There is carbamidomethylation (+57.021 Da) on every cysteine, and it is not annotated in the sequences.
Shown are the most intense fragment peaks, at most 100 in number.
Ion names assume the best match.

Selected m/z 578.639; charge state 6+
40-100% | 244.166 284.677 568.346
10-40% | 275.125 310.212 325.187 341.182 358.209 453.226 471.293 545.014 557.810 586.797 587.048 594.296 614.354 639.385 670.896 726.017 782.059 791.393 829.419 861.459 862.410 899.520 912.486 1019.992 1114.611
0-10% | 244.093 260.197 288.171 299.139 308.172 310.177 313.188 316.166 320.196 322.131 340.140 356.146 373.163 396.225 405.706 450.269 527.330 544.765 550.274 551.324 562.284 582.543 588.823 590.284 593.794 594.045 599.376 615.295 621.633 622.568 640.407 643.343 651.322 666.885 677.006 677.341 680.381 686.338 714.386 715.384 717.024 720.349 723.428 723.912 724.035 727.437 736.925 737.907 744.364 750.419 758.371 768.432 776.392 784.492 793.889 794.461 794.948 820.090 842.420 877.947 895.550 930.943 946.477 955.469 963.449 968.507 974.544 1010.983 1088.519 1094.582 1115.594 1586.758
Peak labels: 244.166 y2, 358.209 y3, 471.293 y4, 568.346 y5, 284.677 y5 2+, 639.385 y6, 320.196 y6 2+, 768.432 y7, 316.166 b2, 453.226 b3, 590.284 b4, 842.420 b13 2+, 594.296 b14 3+, 955.469 b15 2+, 1019.992 b16 2+, 1088.519 b17 2+, 726.017 b17 3+, 758.371 b18 3+, 791.393 b19 3+, 341.182 y3-NH3, 551.324 y5-NH3, 750.419 y7-H2O, 946.477 b15-H2O 2+, 1010.983 b16-H2O 2+, 288.171 a2, 244.093 int. NE, 275.125 int. HH, 310.212 int. PVL, 325.187 int. PLN, 340.140 int. W[Oxidation]H, 356.146 int. PEE, 396.225 int. APLN
Proposed sequence: IW[Oxidation]HHTFYNELRVAPEEHPVLLTEAPLNPK
Conf.: moderate, 70%
Other contenders: nothing close
Measured neutral mass: 3465.790 Da

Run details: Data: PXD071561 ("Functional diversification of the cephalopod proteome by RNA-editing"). Sample origin: Doryteuthis pealeii. The study examines how extensive ADAR-mediated RNA editing in the squid Doryteuthis pealeii diversifies its proteome. Recoded peptides were measured by quantitative proteomics, together with acetylation, ADP-ribosylation and ubiquitin enrichments and matching abundance runs, to assess effects on protein stability, localization, modifications and activity. Proteolytic enzyme: trypsin. Run on Orbitrap Exploris 480, fragmented with HCD.